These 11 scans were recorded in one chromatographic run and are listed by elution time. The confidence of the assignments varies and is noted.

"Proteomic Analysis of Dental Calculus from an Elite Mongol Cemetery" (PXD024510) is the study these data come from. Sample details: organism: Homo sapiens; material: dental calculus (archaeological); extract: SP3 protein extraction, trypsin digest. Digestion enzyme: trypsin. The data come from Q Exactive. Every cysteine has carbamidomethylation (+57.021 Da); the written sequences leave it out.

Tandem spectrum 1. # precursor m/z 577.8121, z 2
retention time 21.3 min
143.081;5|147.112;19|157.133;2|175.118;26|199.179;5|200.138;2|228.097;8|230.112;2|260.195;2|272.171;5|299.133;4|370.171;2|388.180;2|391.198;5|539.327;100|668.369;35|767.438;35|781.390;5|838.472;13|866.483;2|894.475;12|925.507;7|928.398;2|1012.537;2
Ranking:
* AASSAVEPPVAR (99%)
Elemental formula: C49H83N15O17
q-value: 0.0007
Fragment assignments:
ion	m/z
y_1 +R	175.118
y_5	539.327
y_6 +E	668.369
y_7 +V	767.438
y_8 +A	838.472
y_9 +S	925.507
y_10 +S	1012.537
b_2 +AA	143.081
b_3 +S	230.112
b_5 +SA	388.180
b_4-H2O	299.133
b_5-H2O	370.171

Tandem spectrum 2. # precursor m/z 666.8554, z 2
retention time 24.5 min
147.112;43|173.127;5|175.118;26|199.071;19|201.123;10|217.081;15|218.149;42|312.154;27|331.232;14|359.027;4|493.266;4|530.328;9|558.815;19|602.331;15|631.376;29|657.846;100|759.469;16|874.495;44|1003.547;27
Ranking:
* ESLEDKTAQLAK (99%)
Elemental formula: C56H97N15O22
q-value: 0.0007
Fragment assignments:
ion	m/z
y_1 +K	147.112
y_2 +A	218.149
y_3 +L	331.232
y_5 +AQ	530.328
y_6 +T	631.376
y_7 +K	759.469
y_8 +D	874.495
y_9 +E	1003.547
y_10++ +L	558.815
y_11++ +S	602.331
b_2 +ES	217.081
y_2-NH3	201.123
y_9-H2O++	493.266
b_2-H2O	199.071
b_3-H2O	312.154
p-H2O++	657.846

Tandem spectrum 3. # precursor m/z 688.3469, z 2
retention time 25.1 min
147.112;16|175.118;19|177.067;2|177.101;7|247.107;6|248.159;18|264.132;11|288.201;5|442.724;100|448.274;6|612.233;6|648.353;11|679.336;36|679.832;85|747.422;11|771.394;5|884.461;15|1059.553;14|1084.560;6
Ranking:
* QYAEHVAESLTK (99%)
Elemental formula: C60H94N16O21
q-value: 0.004
Fragment assignments:
ion	m/z
y_1 +K	147.112
y_2 +T	248.159
y_4 +SL	448.274
y_6 +AE	648.353
y_7 +V	747.422
y_10 +AEH	1084.560
b_5-NH3	612.233
a_2	264.132
p-H2O++	679.336
p-NH3++	679.832

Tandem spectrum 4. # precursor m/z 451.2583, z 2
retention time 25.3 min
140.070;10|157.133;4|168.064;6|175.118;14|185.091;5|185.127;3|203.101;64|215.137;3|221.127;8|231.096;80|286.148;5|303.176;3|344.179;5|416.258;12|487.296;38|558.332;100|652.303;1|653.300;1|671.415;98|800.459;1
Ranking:
* TEIAALQR (99%)
Elemental formula: C38H68N12O13
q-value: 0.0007
Fragment assignments:
ion	m/z
y_1 +R	175.118
y_2 +Q	303.176
y_3 +L	416.258
y_4 +A	487.296
y_5 +A	558.332
y_6 +I	671.415
y_7 +E	800.459
b_2 +TE	231.096
b_3 +I	344.179
y_2-NH3	286.148
a_2	203.101
internal IA-CO	157.133
internal IA	185.127

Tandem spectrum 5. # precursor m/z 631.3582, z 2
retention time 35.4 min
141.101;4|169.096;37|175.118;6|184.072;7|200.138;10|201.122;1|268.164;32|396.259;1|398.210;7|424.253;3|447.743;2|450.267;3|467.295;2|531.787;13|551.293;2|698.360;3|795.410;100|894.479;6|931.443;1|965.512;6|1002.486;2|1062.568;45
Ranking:
* AKPAVPFGGVYR (99%)
Elemental formula: C60H92N16O14
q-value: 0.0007
Fragment assignments:
ion	m/z
y_1 +R	175.118
y_5	551.293
y_6 +F	698.360
y_7 +P	795.410
y_7++	398.210
y_8 +V	894.479
y_8++	447.743
y_9 +A	965.512
y_10 +P	1062.568
y_10++	531.787
b_2 +AK	200.138
b_5 +PAV	467.295
b_5-NH3	450.267
internal PA-CO	141.101
internal PA	169.096
internal PAV	268.164
internal KPAV	396.259

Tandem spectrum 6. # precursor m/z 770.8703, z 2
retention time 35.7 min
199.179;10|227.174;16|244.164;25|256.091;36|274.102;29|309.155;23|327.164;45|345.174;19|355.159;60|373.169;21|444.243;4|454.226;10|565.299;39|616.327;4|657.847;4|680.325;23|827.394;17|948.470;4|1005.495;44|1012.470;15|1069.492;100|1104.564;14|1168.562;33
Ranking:
* EGSVVGGQFDSM[Oxidation]LAK (99%)
Elemental formula: C65H105N17O24S
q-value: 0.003
Fragment assignments:
ion	m/z
y_5	565.299
y_6 +D	680.325
y_7 +F	827.394
y_9 +GQ	1012.470
y_10 +G	1069.492
y_11 +V	1168.562
b_3 +EGS	274.102
b_4 +V	373.169
y_6-CH4SO	616.327
y_9-CH4SO	948.470
y_10-CH4SO	1005.495
y_11-CH4SO	1104.564
b_3-H2O	256.091
b_4-H2O	355.159
b_5-H2O	454.226
a_4	345.174

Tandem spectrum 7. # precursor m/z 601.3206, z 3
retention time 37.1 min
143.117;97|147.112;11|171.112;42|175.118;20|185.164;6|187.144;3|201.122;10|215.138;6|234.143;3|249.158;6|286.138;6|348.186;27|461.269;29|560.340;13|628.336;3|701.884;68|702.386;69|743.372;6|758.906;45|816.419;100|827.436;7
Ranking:
* AVNDPERPYTVVLGGSK (90%)
Elemental formula: C79H128N22O26
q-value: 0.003
Fragment assignments:
ion	m/z
y_1 +K	147.112
y_2 +S	234.143
y_4 +GG	348.186
y_5 +L	461.269
y_6 +V	560.340
y_13++	701.884
y_15++ +ND	816.419
b_2 +AV	171.112
a_2	143.117
internal TV	201.122
y_13++ isotope	702.386

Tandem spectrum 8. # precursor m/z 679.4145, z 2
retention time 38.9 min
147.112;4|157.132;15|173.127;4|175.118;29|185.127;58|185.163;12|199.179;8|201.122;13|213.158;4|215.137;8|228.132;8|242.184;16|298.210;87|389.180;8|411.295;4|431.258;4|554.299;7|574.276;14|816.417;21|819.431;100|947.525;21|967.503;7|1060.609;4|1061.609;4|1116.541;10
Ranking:
* IALLKPYQVNAK (99%)
Elemental formula: C64H108N16O16
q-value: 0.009
Fragment assignments:
ion	m/z
y_1 +K	147.112
y_4 +VNA	431.258
y_7 +PYQ	819.431
y_8 +K	947.525
y_9 +L	1060.609
b_2 +IA	185.127
b_3 +L	298.210
b_4 +L	411.295
y_2-NH3	201.122
a_2	157.132
internal QV	228.132
internal LK	242.184
internal PYQ	389.180
y_9 isotope	1061.609

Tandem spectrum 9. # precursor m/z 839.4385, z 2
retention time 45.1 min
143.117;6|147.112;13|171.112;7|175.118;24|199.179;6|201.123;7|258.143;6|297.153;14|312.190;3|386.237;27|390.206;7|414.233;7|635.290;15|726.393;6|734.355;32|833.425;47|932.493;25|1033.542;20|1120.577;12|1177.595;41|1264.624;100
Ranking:
* GLSGVSGSTVVVNMAGSR (90%)
Elemental formula: C68H120N22O25S
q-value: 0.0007
Fragment assignments:
ion	m/z
y_1 +R	175.118
y_4 +AGS	390.206
y_6 +NM	635.290
y_7 +V	734.355
y_8 +V	833.425
y_9 +V	932.493
y_10 +T	1033.542
y_11 +S	1120.577
y_12 +G	1177.595
y_13 +S	1264.624
b_2 +GL	171.112
b_3 +S	258.143
b_5 +GV	414.233
b_4-H2O	297.153
a_2	143.117
a_5	386.237
internal LS	201.123

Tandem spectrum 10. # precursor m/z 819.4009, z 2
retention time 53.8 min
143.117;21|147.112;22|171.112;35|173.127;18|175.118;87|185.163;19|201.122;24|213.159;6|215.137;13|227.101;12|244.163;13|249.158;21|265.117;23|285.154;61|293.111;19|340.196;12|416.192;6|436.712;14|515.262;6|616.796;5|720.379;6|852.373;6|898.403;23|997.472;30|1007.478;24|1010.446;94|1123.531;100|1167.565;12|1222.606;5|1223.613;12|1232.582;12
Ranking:
* GINMVIGTTGFNEER (99%)
Elemental formula: C69H112N20O24S
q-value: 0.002
Fragment assignments:
ion	m/z
y_1 +R	175.118
y_7	852.373
y_9 +GT	1010.446
y_10 +I	1123.531
y_11 +V	1222.606
b_2 +GI	171.112
b_3 +N	285.154
b_4 +M	416.192
b_5 +V	515.262
a_2	143.117
internal VI-CO	185.163
internal VI	213.159

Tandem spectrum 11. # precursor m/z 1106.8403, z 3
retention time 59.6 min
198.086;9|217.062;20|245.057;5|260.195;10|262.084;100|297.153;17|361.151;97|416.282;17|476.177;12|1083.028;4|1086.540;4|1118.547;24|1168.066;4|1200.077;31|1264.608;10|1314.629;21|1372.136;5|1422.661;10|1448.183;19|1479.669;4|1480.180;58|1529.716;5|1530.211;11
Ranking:
* M[Oxidation]NVDTDTQYAYTRPVAGWM[Oxidation]YTNYEGVLK (60%)
Fragment assignments:
ion	m/z
y_2 +LK	260.195
y_4 +GV	416.282
y_9	1086.540
y_25++	1479.669
b_2 +M[Oxidation]N	262.084
b_3 +V	361.151
b_4 +D	476.177
b_2-CH4SO	198.086
b_2-NH3	245.057
b_3-CH4SO	297.153